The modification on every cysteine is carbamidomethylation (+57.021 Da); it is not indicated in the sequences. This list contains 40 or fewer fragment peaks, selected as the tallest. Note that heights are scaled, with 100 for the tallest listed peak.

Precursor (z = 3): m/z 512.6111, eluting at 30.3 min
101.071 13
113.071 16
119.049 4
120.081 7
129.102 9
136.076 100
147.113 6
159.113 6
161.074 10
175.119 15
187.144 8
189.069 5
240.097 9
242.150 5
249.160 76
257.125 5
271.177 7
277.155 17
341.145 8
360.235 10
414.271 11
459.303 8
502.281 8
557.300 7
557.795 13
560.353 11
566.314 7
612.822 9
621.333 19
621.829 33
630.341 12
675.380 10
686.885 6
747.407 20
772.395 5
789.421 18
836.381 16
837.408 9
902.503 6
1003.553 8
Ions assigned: 147.113 -> y1 | 360.235 -> y3 | 459.303 -> y4 | 560.353 -> y5 | 675.380 -> y6 | 789.421 -> y7 | 902.503 -> y8 | 1003.553 -> y9 | 502.281 -> y9^2 | 566.314 -> y10^2 | 630.341 -> y11^2 | 686.885 -> y12^2 | 277.155 -> b2 | 747.407 -> b6 | 129.102 -> y1-18 | 772.395 -> y7-17 | 557.300 -> y10-18^2 | 557.795 -> y10-17^2 | 621.333 -> y11-18^2 | 621.829 -> y11-17^2 | 249.160 -> a2 | 242.150 -> internal LQ | 257.125 -> internal QQ | 101.071 -> imm Q | 136.076 -> imm Y
Peptide: YLQQTLNDTVGRK
Confidence in the match: 99%
Mods: none | Explained intensity: 76% | Protein: Hypoxia-inducible factor 1-alpha inhibitor (HIF1AN, Q9NWT6) | Measured neutral mass: 1534.811 Da

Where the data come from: Origin (species): Homo sapiens. Sample details: strain: HEK293T; medium: DMEM with 10% fetal calf serum and 2 mM glutamine; method: Q Exactive, HCD, label-free. Which fragmentation method? HCD.